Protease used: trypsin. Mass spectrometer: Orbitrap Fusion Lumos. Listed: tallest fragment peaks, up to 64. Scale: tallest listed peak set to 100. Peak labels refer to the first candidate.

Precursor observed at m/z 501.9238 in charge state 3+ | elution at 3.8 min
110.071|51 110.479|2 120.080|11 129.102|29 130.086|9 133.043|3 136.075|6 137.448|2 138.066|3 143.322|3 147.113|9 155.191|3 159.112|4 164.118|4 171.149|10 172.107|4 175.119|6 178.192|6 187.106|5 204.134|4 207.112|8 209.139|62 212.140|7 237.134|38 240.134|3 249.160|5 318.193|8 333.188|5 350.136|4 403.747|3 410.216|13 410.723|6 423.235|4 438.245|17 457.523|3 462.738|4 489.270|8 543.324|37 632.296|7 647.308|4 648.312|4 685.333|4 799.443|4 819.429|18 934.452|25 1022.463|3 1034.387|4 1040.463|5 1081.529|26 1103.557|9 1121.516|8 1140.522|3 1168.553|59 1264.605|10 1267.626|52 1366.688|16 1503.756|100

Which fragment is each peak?
147.113 [y1] | 204.134 [y2] | 489.270 [y5] | 819.429 [y8] | 410.216 [y8^2+] | 934.452 [y9] | 1081.529 [y10] | 1168.553 [y11] | 1267.626 [y12] | 1366.688 [y13] | 237.134 [b2] | 423.235 [b4] | 685.333 [b6] | 129.102 [y1-H2O] | 130.086 [y1-NH3] | 187.106 [y2-NH3] | 318.193 [b3-H2O] | 209.139 [a2] | 1503.756 [parent] | 350.136 [SFD internal] | 110.071 [imm(H)] | 120.080 [imm(F)]

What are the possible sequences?
HVVSFDSSRPTSGK
Confidence in the match: 0.99

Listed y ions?
y1, y2, y5, y8, y9, y10, y11, y12 and y13.